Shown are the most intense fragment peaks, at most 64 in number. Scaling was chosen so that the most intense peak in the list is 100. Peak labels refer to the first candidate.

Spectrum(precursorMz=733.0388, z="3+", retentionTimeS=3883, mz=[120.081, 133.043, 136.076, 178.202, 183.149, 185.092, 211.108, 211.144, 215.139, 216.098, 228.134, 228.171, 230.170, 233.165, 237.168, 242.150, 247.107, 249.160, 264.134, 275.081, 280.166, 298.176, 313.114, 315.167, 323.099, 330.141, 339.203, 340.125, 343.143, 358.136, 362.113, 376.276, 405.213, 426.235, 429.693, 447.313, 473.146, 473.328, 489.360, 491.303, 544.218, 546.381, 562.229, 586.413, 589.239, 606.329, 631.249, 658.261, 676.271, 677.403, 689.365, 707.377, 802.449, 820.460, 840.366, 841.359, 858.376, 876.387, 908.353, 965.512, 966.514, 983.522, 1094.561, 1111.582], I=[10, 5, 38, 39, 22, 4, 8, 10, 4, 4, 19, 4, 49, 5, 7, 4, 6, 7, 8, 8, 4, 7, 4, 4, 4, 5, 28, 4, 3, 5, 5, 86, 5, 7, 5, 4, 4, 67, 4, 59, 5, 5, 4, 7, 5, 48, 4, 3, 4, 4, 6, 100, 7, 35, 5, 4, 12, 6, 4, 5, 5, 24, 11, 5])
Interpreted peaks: 376.276 [y1] | 491.303 [y2] | 606.329 [y3] | 707.377 [y4] | 820.460 [y5] | 983.522 [y6] | 1111.582 [y7] | 228.134 [b2] | 315.167 [b3] | 589.239 [b5] | 676.271 [b6] | 876.387 [b8] | 689.365 [y4-H2O] | 802.449 [y5-H2O] | 965.512 [y6-H2O] | 1094.561 [y7-NH3] | 211.108 [b2-NH3] | 658.261 [b6-H2O] | 858.376 [b8-H2O] | 183.149 [internal PI-CO] | 185.092 [internal SP] | 211.144 [internal PI] | 215.139 [internal LT] | 216.098 [internal QS] | 242.150 [internal IQ] | 275.081 [internal NC[Carbamidomethyl]] | 280.166 [internal LSP-H2O] | 298.176 [internal LSP] | 330.141 [internal QSN] | 339.203 [internal PIQ] | 362.113 [internal SNC[Carbamidomethyl]] | 405.213 [internal IQY] | 426.235 [internal SPIQ] | 133.043 [imm. C(cam)] | 136.076 [imm. Y] | 230.170 [intact tag] | 966.514 [y6-H2O isotope]
Plausible peptides: {"VQSNC[Carbamidomethyl]SLSPIQYLTDDK[TMT6plex]": "near certain, 99%"}
PTMs: carbamidomethylation on C5 and a TMT 6/10/11-plex tag on K17
Calculated mass: 2196.0935 Da
Precursor mass error: +0.5 ppm
Share of listed intensity explained: 74%

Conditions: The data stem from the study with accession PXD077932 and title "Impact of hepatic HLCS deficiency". The sample derives from Mus musculus. Cleavage enzyme: trypsin. Setup: Orbitrap Fusion Lumos, HCD.